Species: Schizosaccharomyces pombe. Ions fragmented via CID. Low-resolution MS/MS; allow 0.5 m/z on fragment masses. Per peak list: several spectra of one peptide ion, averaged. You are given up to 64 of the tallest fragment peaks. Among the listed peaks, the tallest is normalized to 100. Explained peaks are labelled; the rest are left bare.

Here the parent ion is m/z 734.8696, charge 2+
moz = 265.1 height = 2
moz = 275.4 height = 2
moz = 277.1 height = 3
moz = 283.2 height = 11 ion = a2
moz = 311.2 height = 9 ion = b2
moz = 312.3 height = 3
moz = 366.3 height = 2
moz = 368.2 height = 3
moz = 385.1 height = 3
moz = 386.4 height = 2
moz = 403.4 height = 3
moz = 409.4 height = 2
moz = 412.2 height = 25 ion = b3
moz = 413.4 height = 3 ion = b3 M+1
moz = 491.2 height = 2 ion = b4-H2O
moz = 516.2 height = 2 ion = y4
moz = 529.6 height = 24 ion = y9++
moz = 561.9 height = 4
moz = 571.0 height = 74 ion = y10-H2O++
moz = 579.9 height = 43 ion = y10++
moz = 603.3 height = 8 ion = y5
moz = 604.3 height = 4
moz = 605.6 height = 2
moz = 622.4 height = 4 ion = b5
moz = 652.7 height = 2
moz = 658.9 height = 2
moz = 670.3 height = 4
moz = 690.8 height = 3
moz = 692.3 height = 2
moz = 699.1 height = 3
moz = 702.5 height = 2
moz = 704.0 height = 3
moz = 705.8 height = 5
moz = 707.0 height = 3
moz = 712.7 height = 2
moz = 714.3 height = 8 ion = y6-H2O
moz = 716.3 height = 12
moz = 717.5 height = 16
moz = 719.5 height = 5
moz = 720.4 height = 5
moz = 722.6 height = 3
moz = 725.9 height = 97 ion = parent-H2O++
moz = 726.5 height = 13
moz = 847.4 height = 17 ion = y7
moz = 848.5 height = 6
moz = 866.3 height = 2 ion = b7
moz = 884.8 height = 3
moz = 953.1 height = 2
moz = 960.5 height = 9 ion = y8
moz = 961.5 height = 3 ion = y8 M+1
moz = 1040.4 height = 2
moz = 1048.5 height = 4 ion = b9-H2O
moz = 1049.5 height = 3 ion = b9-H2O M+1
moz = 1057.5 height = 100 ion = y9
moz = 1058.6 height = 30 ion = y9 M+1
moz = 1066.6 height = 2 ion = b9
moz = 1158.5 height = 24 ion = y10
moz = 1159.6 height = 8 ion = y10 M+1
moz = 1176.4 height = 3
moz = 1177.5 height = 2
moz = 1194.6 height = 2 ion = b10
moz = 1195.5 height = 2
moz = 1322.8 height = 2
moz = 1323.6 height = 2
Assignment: FYTPIDESIQQK
Match confidence: 99%
Chemical formula: C67H101N15O22
Matched intensity: 78%
Bonds covered: 8 of 11
Protein's organism: Schizosaccharomyces pombe
Order not fixed by the main ion series: F1-Y2, D6-E7, Q11-K12